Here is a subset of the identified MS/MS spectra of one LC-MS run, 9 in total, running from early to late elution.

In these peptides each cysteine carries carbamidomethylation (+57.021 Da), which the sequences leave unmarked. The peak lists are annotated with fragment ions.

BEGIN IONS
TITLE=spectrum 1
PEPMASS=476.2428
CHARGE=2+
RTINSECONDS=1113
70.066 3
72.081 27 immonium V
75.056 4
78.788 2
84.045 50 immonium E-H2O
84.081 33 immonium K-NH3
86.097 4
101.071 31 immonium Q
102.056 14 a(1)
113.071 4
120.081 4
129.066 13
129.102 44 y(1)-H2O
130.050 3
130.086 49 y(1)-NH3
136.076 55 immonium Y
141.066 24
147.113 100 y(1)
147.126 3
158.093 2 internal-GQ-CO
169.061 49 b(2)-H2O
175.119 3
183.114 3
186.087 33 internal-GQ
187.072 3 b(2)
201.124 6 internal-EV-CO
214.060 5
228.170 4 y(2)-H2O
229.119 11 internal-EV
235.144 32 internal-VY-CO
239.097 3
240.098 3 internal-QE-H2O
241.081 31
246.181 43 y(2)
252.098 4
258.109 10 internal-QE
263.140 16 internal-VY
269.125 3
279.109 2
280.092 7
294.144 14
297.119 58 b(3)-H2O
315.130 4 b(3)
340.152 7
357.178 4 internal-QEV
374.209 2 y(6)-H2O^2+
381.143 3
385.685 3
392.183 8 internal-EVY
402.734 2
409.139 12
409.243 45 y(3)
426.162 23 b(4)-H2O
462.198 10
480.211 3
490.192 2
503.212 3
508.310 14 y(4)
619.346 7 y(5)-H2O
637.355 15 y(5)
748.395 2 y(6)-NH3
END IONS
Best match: EGQEVYVK
Confidence: 99%
Alternatives: none close
Bond coverage: 6 of 7; Observed mass: 950.471 Da

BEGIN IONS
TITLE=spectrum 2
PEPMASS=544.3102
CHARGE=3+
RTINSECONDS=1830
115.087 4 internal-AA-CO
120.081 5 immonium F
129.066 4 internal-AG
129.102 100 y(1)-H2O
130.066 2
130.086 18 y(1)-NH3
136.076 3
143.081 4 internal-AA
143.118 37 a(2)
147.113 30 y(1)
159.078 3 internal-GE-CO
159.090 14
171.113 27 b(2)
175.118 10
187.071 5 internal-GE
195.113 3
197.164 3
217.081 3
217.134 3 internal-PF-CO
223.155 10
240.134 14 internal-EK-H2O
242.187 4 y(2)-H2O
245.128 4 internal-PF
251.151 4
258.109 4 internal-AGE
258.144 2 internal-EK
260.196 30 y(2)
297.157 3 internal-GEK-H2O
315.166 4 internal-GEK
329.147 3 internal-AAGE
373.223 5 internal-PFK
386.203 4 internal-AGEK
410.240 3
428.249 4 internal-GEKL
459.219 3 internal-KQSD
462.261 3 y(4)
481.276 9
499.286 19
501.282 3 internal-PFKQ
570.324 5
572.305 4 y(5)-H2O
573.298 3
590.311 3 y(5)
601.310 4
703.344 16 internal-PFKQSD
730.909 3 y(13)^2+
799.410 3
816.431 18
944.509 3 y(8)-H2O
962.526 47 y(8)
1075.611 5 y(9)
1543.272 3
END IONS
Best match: VAAGEKLPFKQSDIK
Confidence: 99%
Alternatives: none close
Bond coverage: 7 of 14; Observed mass: 1629.909 Da

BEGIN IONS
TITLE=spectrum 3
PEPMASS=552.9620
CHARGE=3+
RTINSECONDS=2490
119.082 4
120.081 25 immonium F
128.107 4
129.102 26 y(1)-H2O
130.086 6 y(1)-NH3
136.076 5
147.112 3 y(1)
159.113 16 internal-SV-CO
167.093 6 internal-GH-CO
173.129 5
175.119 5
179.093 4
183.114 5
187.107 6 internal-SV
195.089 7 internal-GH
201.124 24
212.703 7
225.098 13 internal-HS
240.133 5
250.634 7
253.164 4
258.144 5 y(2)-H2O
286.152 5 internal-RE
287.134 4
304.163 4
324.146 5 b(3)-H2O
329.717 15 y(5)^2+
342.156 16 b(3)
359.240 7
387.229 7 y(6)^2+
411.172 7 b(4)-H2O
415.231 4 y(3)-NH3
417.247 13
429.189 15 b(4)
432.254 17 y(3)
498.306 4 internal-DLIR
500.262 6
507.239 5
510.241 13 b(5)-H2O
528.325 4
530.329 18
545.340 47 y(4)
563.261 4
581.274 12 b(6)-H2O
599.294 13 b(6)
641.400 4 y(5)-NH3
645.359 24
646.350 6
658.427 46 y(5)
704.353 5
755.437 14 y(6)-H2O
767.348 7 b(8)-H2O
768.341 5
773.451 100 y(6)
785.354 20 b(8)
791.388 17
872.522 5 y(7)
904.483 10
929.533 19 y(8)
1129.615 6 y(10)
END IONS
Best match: FGHSVAEGVDLIREK
Confidence: 99%
Alternatives: none close
Bond coverage: 11 of 14; Observed mass: 1655.864 Da

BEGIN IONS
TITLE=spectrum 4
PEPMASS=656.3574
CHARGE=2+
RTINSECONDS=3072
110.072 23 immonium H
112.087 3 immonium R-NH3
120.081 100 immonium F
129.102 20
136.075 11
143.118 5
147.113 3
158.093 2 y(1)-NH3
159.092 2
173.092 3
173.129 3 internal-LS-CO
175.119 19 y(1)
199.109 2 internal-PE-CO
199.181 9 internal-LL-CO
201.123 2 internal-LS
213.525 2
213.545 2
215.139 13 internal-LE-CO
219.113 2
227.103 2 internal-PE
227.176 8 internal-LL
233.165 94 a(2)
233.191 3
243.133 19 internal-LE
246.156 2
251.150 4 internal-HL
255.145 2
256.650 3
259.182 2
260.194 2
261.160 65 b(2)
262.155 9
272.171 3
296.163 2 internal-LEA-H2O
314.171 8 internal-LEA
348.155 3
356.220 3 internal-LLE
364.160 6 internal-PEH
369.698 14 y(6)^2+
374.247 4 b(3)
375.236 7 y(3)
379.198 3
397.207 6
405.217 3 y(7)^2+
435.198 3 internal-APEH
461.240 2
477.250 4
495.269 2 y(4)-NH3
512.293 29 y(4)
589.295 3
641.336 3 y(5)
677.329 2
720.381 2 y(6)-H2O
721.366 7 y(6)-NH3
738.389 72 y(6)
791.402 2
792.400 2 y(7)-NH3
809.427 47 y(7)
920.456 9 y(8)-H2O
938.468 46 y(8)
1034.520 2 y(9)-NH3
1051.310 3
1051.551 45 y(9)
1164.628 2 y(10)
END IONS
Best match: FLLEAPEHLSR
Confidence: 99%
Alternatives: none close
Bond coverage: 9 of 10; Observed mass: 1310.700 Da

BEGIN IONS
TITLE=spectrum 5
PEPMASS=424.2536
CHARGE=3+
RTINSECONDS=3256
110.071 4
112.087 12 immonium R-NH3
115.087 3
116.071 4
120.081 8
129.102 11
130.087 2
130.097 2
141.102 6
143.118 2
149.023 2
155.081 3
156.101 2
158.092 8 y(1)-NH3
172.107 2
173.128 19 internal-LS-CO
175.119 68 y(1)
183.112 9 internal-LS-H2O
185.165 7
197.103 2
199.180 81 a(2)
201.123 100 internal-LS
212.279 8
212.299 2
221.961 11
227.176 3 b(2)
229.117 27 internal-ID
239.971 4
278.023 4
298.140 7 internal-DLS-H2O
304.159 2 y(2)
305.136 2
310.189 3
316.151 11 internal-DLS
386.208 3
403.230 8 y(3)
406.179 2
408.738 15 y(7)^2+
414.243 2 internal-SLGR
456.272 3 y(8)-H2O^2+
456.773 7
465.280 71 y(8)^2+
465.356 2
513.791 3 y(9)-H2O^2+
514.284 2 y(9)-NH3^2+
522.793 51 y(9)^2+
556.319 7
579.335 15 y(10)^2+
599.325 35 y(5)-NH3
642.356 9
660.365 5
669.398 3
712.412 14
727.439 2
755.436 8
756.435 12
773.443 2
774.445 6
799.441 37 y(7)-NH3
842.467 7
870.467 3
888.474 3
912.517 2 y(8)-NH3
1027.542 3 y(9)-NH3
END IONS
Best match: LIDLSLGRVER
Confidence: 99%
Alternatives: none close
Bond coverage: 7 of 10; Observed mass: 1269.739 Da

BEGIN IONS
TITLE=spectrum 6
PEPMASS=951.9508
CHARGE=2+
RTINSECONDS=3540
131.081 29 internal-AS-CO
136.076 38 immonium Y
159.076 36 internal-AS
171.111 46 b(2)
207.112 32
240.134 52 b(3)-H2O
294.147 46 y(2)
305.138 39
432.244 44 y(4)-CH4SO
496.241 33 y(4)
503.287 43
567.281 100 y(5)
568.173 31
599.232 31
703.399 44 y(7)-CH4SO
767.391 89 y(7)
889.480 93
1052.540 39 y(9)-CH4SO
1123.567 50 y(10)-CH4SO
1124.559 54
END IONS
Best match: VASASDNAAYWSIATTM[Oxidation]K
Confidence: 90%
Alternatives: none close
Bond coverage: 5 of 17; Observed mass: 1901.887 Da

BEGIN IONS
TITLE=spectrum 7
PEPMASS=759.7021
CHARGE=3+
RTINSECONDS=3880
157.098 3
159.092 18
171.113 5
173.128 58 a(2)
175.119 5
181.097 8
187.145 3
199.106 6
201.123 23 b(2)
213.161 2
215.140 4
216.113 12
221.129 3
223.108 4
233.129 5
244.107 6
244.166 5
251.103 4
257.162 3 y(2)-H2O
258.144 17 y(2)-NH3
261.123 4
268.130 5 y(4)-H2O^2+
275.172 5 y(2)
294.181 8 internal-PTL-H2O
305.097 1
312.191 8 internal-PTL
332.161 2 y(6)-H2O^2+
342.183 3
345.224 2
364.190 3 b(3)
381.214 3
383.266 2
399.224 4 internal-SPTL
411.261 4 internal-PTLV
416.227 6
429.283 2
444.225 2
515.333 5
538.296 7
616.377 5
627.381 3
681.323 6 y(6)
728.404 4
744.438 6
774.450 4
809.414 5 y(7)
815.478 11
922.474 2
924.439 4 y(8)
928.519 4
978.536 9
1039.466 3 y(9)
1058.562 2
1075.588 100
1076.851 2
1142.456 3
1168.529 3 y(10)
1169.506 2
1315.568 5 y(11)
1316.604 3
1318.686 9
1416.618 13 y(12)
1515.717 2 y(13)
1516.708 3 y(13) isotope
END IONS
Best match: SLYSPTLVTFEDDKGAYDQK
Confidence: 99%
Alternatives: none close
Bond coverage: 11 of 19; Observed mass: 2276.084 Da

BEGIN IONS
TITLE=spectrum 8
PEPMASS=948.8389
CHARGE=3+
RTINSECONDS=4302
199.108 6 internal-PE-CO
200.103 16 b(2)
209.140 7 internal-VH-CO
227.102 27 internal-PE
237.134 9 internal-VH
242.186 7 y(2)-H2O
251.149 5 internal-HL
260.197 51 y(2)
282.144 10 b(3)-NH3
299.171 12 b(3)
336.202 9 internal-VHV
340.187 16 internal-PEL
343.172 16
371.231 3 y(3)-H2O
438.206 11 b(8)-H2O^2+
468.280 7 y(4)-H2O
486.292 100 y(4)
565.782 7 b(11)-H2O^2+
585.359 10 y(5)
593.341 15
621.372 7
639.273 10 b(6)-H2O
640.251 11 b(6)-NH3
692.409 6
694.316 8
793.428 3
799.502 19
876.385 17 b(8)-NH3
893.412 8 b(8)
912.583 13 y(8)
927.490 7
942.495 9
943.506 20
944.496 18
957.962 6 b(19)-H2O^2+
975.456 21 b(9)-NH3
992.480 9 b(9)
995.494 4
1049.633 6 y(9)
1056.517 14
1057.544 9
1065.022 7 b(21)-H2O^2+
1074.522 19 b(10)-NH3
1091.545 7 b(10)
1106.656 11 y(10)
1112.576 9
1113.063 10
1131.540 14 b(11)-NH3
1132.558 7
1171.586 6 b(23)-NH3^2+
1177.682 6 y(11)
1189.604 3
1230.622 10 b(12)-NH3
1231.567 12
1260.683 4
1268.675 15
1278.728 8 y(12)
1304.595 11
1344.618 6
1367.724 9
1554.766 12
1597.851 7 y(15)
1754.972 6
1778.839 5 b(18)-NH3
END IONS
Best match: QAVENDVHVVGVSTMTAGHLTLVPELK
Confidence: 99%
Alternatives: none close
Bond coverage: 14 of 26; Observed mass: 2843.495 Da
Likely also present: ARDPLISFCEDYAALR (2+), giving b(3) 343.172, y(5) 593.341, b(11) 1304.595, y(11) 1344.618, y(13) 1554.766

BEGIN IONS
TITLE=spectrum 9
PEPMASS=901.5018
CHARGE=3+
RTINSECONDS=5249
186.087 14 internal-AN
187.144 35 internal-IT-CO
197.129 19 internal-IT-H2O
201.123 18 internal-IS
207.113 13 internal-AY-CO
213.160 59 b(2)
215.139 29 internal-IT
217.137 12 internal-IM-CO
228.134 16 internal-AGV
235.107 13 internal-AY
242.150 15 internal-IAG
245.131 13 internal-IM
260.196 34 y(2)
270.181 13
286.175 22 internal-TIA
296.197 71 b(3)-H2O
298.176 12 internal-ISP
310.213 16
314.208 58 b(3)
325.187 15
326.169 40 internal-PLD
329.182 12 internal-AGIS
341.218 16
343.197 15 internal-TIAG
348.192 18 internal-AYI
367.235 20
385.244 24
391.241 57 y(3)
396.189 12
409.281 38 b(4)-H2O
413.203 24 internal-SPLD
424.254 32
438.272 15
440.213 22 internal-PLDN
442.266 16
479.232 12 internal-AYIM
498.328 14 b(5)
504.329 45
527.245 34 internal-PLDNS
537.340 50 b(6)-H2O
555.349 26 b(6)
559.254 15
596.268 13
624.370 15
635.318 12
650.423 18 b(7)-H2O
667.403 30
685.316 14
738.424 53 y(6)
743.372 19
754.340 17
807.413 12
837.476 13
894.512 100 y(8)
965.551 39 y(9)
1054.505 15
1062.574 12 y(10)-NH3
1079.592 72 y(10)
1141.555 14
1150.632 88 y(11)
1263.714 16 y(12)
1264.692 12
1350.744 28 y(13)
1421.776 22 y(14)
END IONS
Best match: VITIAGISPLDNSASLANAGVAYIMLK
Confidence: 99%
Alternatives: none close
Bond coverage: 14 of 26; Observed mass: 2701.484 Da

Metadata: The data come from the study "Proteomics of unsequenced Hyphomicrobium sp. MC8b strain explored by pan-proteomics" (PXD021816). The sample comes from Hyphomicrobium sp. MC8b. Sample conditions: strain: MC8b; material: cells; medium: mineral minimal medium; time: exponential phase; genome: PRJEB40967. Protein digestion was performed with trypsin. The experiment used Q Exactive HF as its mass spectrometer.